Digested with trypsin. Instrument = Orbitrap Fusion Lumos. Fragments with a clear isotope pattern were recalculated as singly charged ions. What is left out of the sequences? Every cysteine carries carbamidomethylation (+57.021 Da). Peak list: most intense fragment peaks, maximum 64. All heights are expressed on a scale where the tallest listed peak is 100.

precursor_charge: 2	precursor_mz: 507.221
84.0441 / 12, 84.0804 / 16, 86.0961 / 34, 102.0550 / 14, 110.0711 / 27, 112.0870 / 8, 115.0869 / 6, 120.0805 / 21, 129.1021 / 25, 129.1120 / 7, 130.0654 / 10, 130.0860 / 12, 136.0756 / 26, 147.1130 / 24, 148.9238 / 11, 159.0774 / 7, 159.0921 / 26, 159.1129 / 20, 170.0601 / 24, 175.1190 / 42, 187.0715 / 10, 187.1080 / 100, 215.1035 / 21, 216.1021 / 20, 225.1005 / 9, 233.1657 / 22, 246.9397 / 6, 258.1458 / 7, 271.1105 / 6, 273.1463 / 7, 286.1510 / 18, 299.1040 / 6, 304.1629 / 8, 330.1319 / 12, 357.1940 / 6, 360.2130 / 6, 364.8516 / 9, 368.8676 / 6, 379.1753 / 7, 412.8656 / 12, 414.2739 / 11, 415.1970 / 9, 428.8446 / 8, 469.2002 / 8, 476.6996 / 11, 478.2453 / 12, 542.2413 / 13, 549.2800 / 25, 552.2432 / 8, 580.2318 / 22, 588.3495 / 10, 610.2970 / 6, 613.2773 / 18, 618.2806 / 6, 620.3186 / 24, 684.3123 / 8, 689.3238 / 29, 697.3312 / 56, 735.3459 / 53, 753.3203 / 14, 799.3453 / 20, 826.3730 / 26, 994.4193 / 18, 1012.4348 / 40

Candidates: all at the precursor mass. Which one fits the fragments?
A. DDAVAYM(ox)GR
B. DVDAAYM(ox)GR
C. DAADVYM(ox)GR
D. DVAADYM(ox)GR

Best fit: B

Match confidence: very high, 99%
Fragment matches: 112.0870 [Imm-R-NH3], 136.0756 [Imm-Y], 175.1190 [y1], 187.1080 [a2], 215.1035 [b2], 330.1319 [b3], 379.1753 [y3], 478.2453 [y4-CH4SO], 542.2413 [y4], 549.2800 [y5-CH4SO], 613.2773 [y5], 620.3186 [y6-CH4SO], 684.3123 [y6], 735.3459 [y7-CH4SO], 799.3453 [y7]